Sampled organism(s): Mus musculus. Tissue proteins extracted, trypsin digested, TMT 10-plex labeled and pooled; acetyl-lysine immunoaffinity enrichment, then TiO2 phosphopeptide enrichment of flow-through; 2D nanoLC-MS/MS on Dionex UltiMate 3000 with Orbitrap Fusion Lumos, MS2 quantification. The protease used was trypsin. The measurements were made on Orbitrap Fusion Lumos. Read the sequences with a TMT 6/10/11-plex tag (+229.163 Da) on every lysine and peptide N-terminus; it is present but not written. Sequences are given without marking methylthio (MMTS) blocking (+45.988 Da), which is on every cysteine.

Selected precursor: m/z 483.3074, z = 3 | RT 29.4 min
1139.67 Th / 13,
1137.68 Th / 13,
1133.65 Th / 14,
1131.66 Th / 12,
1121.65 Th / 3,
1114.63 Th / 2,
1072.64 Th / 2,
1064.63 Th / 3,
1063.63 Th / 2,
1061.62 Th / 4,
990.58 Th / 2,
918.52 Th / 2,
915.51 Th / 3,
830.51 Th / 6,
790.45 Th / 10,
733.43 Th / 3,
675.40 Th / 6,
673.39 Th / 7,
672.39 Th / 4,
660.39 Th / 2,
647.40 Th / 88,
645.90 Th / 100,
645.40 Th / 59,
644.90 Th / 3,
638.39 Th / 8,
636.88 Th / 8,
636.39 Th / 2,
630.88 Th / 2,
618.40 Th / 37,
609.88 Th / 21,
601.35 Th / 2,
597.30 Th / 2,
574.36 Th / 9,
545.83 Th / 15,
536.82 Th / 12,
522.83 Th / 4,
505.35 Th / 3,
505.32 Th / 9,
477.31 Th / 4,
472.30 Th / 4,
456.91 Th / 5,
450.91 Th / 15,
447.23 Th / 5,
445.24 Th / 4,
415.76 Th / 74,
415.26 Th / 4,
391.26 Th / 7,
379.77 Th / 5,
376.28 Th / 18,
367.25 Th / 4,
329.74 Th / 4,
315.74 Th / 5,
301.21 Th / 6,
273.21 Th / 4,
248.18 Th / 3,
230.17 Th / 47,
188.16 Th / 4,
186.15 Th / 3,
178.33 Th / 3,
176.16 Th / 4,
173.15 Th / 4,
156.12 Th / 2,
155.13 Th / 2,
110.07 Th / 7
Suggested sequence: AKGN(+0.98)LEK
Estimated confidence: very strong
Theoretical neutral mass: 1446.9015 Da | Intensity explained: 33% | Backbone bonds with an ion: 6 of 6 | Measured neutral mass: 1446.900 Da
Peak annotations: 230.17 (cleaved tag), 273.21 (a1), 301.21 (b1), 329.74 (b2++), 376.28 (y1), 415.76 (b4++), 472.30 (b5++), 477.31 (prec-H2O+++), 505.32 (y2), 536.82 (b6++), 574.36 (y6++), 618.40 (y3), 733.43 (y4), 790.45 (y5), 830.51 (b4), 1072.64 (b6)